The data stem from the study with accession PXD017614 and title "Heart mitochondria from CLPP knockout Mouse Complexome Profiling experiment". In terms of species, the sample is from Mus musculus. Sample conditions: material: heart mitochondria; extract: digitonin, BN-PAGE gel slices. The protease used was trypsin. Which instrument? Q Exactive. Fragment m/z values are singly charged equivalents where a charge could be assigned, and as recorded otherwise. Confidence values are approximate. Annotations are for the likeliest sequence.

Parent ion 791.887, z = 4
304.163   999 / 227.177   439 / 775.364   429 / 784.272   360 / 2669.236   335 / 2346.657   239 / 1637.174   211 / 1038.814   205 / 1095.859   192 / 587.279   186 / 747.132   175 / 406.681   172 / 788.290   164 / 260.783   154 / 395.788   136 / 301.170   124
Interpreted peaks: 304.163 = y2, 227.177 = b2, 775.364 = y7, 587.279 = y5
Interpretation: LISVETDIVVDHYKEEKFEDTSPADER (prob. 60%)
Measured neutral mass: 3163.519 Da